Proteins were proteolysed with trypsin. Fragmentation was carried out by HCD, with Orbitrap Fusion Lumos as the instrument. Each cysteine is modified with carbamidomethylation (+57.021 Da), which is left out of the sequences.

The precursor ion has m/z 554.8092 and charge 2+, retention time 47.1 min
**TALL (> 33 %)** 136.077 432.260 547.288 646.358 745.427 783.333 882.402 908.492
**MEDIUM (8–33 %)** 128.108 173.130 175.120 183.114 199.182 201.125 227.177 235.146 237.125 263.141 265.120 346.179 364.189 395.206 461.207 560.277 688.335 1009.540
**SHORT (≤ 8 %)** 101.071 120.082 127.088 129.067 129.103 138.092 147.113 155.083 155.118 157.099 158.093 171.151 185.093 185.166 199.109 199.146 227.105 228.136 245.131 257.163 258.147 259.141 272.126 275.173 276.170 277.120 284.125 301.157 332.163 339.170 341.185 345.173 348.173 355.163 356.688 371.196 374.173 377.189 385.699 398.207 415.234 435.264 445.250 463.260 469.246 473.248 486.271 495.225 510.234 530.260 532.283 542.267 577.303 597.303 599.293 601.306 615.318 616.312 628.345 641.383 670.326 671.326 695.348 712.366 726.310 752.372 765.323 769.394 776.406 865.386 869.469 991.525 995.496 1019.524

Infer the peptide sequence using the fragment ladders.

Precursor m/z 554.8092 at 2+ works out to 1107.604 Da neutral mass.

Reading from the C-terminal end, the y series starts at water plus a proton (19.018):
y1 175.120: +156.102 = R
y2 276.170: +101.050 = T
y ion 432.260: +156.090 = a gap consistent with R, or G + V
y ion 547.288: +115.028 = D
y ion 646.358: +99.070 = V
y ion 745.427: +99.069 = V
y ion 908.492: +163.065 = Y
y ion 1009.540: +101.048 = T
How far from the last y ion to MH+? 99.07 = V

b series, N-terminal residue first, counted from a proton (1.007):
b2 201.125: +200.118 = a gap consistent with L/I + S, or T + V
b3 364.189: +163.064 = Y
b4 463.260: +99.071 = V

These singly charged ions give only part of the sequence: VTYVVD{156.090}TR.

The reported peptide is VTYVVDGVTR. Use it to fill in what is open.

156.090 Da is GV, whose residues add up to 156.090.
Total: 1107.592 Da calculated, 1107.604 Da from the precursor.

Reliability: 99%
What each peak is:
129.103 → GV-CO internal
136.077 → imm Y
157.099 → GV internal
158.093 → y_1-NH3
171.151 → VV-CO internal
173.130 → a_2
175.120 → y_1
183.114 → b_2-H2O
199.146 → VV internal
201.125 → b_2
235.146 → YV-CO internal
237.125 → TY-CO internal
258.147 → GVT internal
259.141 → y_2-NH3
263.141 → YV internal
265.120 → TY internal
272.126 → VDG internal
276.170 → y_2
346.179 → b_3-H2O
364.189 → b_3
371.196 → VVDG internal
415.234 → y_4-NH3
432.260 → y_4
435.264 → a_4
445.250 → b_4-H2O
463.260 → b_4
530.260 → y_5-NH3
547.288 → y_5
628.345 → y_6-H2O
646.358 → y_6
745.427 → y_7
908.492 → y_8
991.525 → y_9-H2O
1009.540 → y_9
Another precursor seems to contribute: LLVGSEDYGR/2 at m/z 554.79, with b_2 227.177, y_3 395.206, y_4 510.234, y_6 726.310, y_7 783.333, y_8 882.402